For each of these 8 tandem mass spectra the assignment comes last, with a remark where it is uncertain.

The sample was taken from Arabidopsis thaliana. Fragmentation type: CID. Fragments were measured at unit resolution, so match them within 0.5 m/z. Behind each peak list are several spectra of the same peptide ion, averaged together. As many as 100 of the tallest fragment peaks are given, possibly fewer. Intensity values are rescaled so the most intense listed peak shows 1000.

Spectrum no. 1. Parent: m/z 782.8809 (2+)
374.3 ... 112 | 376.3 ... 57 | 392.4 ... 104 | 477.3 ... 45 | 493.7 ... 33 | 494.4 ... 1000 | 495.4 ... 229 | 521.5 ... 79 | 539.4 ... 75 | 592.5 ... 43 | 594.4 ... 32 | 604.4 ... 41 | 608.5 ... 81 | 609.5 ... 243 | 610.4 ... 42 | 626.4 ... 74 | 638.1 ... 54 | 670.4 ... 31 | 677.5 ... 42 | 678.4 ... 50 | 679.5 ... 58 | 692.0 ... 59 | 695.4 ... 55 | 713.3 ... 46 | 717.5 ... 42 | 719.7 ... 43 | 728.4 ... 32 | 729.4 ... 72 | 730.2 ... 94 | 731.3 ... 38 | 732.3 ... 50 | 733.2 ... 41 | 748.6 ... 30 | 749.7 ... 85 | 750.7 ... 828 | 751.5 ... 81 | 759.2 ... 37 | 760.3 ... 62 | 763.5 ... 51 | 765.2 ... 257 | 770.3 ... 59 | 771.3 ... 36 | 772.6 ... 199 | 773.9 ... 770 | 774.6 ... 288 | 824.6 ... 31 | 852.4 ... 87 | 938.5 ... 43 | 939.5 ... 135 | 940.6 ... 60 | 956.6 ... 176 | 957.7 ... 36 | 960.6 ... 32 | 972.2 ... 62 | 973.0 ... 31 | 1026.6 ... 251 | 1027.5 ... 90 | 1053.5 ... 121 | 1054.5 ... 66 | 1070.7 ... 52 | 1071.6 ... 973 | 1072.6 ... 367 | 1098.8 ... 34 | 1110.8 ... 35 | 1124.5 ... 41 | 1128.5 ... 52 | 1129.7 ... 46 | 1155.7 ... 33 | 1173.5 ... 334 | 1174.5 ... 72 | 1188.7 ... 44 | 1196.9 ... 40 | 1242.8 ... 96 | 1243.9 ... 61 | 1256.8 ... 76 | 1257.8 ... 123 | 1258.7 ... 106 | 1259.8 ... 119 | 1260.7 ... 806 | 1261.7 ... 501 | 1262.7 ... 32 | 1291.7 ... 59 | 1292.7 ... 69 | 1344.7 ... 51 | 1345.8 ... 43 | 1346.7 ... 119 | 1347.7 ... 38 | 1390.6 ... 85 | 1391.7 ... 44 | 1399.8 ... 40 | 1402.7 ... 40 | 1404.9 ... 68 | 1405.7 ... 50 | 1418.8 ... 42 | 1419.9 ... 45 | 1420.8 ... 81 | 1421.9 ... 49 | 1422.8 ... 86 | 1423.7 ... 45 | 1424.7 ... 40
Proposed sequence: [iTRAQ8plex]-SFSSGGEDGYVR
Match confidence: very high
Mods: an iTRAQ 8-plex tag on the N-terminus; Molecular formula: C60[13C]7H101N18[15N]O24; Monoisotopic mass: 1563.7472 Da
Identified fragments: 392.4 b1, 477.3 y4-NH3, 494.4 y4, 495.4 y4 isotope, 521.5 b2-H2O, 539.4 b2, 608.5 b3-H2O, 609.5 y5, 610.4 y5 isotope, 626.4 b3, 695.4 b4-H2O, 773.9 p-H2O++, 852.4 y8, 938.5 b7-H2O, 939.5 y9, 940.6 y9 isotope, 956.6 b7, 957.7 b7 isotope, 1026.6 y10, 1027.5 y10 isotope, 1053.5 b8-H2O, 1054.5 b8-H2O isotope, 1071.6 b8, 1072.6 b8 isotope, 1155.7 y11-H2O, 1173.5 y11, 1174.5 y11 isotope, 1291.7 b10, 1390.6 b11, 1391.7 b11 isotope

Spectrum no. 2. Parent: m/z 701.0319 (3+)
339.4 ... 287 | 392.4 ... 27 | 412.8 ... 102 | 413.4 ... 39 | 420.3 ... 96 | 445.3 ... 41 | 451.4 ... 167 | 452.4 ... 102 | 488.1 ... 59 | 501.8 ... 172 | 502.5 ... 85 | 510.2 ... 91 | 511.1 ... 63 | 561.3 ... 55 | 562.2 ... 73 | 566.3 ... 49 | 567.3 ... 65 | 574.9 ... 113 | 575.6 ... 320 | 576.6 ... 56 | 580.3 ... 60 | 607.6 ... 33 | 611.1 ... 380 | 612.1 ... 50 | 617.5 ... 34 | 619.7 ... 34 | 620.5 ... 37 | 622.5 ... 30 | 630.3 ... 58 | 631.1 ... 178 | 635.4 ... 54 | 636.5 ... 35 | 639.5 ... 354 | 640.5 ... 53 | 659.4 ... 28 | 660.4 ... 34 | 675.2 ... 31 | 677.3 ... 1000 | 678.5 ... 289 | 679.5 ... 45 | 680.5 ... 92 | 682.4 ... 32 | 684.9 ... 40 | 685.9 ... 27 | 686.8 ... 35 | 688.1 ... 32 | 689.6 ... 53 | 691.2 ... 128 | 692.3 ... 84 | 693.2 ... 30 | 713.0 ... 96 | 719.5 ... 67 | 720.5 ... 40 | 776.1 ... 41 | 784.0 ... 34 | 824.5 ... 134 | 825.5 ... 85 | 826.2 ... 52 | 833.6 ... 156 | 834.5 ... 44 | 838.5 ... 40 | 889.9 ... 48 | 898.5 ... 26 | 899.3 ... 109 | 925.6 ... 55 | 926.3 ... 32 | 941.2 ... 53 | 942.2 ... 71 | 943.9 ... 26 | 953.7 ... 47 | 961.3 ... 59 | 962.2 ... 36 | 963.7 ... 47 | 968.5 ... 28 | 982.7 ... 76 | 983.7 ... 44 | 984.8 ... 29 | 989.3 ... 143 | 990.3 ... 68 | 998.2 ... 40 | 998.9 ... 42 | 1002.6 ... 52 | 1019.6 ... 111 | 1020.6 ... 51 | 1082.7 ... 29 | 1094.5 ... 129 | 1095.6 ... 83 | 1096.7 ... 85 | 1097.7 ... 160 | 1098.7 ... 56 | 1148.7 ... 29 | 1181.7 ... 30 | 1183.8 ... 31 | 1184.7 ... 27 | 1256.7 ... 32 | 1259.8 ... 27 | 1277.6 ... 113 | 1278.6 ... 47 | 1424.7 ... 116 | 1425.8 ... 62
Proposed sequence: [iTRAQ8plex]-SGGNVNWEEFPEK[iTRAQ8plex]
Match confidence: very high
Mods: an iTRAQ 8-plex tag on the N-terminus and an iTRAQ 8-plex tag on K13; Molecular formula: C80[13C]14H141N23[15N]2O29; Monoisotopic mass: 2100.0737 Da
Identified fragments: 339.4 y3++, 392.4 b1, 412.8 y4++, 451.4 y1, 510.2 b7++, 574.9 b8++, 580.3 y2, 620.5 b4, 639.5 b9++, 677.3 y3, 678.5 y3 isotope, 713.0 b10++, 719.5 b5, 720.5 b5 isotope, 824.5 y4, 825.5 y4 isotope, 833.6 b6, 834.5 b6 isotope, 953.7 y5, 1019.6 b7, 1020.6 b7 isotope, 1082.7 y6, 1148.7 b8, 1277.6 b9, 1278.6 b9 isotope, 1424.7 b10, 1425.8 b10 isotope

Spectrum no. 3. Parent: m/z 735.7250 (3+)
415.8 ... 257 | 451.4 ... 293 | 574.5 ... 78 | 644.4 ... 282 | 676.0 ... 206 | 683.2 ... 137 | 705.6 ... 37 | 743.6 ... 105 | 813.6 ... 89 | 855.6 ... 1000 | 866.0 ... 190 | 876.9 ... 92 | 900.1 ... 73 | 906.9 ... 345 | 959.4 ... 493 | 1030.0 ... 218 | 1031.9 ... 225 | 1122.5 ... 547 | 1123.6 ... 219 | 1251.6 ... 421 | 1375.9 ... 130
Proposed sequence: [iTRAQ8plex]-GLPVALVEYEGEQHGFR
Match confidence: high
Mods: an iTRAQ 8-plex tag on the N-terminus; Molecular formula: C93[13C]7H153N26[15N]O29; Monoisotopic mass: 2204.1533 Da
Identified fragments: 415.8 y7++, 644.4 y5, 676.0 y11++, 855.6 b6, 866.0 y15++, 959.4 y8, 1122.5 y9, 1123.6 y9 isotope, 1251.6 y10, 1375.9 b10

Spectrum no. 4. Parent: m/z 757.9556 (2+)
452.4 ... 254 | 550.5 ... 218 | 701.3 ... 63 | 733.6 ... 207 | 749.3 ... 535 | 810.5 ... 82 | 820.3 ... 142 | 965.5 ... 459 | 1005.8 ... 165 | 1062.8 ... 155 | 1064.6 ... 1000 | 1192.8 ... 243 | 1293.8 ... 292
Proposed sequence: [iTRAQ8plex]-GFDIDLVK[iTRAQ8plex]
Match confidence: high
Mods: an iTRAQ 8-plex tag on the N-terminus and an iTRAQ 8-plex tag on K8; Molecular formula: C56[13C]14H115N15[15N]2O19; Monoisotopic mass: 1513.8966 Da
Identified fragments: 550.5 y2, 749.3 p-H2O++, 965.5 b6, 1064.6 b7

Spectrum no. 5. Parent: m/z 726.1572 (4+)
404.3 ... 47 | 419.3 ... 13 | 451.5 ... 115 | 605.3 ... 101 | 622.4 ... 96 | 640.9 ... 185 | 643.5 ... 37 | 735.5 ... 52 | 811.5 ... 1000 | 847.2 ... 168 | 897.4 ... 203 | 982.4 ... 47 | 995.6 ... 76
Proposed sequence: [iTRAQ8plex]-VAFIPYITAGDPDLSTTAEALK[iTRAQ8plex]
Match confidence: high
Mods: an iTRAQ 8-plex tag on the N-terminus and an iTRAQ 8-plex tag on K22; Molecular formula: C119[13C]14H213N29[15N]2O40; Monoisotopic mass: 2900.5996 Da
Identified fragments: 404.3 b1, 451.5 y1, 605.3 b8++ or b3-NH3, 622.4 b3, 640.9 b9++, 735.5 b4, 811.5 y13++, 847.2 y14++, 897.4 y15++, 995.6 b6

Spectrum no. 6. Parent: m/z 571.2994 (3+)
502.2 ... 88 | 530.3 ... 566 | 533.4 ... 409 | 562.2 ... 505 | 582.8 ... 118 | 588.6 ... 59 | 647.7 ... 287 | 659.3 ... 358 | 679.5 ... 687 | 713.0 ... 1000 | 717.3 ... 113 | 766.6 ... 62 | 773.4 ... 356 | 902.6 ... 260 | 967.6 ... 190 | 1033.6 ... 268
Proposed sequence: [iTRAQ8plex]-SSTVMENEEILR
Match confidence: high
Mods: an iTRAQ 8-plex tag on the N-terminus; Molecular formula: C64[13C]7H122N19[15N]O26S; Monoisotopic mass: 1710.8765 Da
Identified fragments: 530.3 y4, 582.8 b8-H2O++, 647.7 b9-H2O++ or b9-NH3++, 659.3 y5, 679.5 b4, 713.0 b10++, 773.4 y6, 902.6 y7, 1033.6 y8

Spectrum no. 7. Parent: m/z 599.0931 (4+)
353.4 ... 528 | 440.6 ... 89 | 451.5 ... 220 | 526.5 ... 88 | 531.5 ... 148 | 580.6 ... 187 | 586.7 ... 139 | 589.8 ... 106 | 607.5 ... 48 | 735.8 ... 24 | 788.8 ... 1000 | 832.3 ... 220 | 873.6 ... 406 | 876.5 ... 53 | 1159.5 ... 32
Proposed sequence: [iTRAQ8plex]-ILGLGDLGC[Carbamidomethyl]QGMGIPVGK[iTRAQ8plex]
Match confidence: low
Identified fragments: 451.5 y1, 531.5 b2, 607.5 y3, 788.8 b13++, 873.6 b6

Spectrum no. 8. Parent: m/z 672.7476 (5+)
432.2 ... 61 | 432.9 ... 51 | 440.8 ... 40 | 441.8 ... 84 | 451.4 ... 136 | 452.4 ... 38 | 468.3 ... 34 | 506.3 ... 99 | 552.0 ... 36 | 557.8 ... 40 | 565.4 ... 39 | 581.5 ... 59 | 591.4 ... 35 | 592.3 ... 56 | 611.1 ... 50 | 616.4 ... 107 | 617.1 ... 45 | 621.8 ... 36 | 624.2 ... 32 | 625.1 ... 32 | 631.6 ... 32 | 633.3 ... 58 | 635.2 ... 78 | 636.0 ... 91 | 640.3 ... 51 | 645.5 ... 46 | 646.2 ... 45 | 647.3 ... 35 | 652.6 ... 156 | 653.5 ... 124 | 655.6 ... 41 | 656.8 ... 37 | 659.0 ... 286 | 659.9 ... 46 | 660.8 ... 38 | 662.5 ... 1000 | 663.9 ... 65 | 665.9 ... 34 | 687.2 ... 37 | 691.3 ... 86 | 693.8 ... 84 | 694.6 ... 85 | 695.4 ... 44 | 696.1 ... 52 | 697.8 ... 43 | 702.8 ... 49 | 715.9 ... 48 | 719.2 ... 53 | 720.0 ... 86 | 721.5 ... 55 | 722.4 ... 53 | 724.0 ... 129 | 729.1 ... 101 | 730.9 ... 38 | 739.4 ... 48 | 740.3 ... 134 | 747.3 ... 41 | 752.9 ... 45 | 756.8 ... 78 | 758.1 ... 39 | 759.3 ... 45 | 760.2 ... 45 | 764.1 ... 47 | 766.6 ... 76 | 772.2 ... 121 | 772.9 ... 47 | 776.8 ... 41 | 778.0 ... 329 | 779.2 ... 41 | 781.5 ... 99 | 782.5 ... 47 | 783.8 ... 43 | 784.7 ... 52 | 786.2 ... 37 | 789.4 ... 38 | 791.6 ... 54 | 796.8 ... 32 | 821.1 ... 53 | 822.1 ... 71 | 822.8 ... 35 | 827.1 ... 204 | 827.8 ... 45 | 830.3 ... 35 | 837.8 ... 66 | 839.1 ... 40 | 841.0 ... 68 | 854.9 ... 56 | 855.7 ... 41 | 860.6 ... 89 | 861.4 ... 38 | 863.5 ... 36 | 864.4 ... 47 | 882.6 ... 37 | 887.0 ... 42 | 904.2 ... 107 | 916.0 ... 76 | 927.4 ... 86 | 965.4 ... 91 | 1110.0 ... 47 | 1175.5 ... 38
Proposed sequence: [iTRAQ8plex]-YLAETFGNWASFRPQYMIGSGNNK[iTRAQ8plex]
Match confidence: very high
Mods: an iTRAQ 8-plex tag on the N-terminus and an iTRAQ 8-plex tag on K24; Molecular formula: C139[13C]14H227N39[15N]2O42S; Monoisotopic mass: 3358.7018 Da
Identified fragments: 451.4 y1, 452.4 y1 isotope, 468.3 b1, 565.4 y2, 581.5 b2, 652.6 b3, 659.0 y15+++, 662.5 y3-NH3, 778.0 y18+++, 781.5 b4, 782.5 b4 isotope, 827.1 y19+++, 860.6 y20+++, 882.6 b5, 927.4 y22+++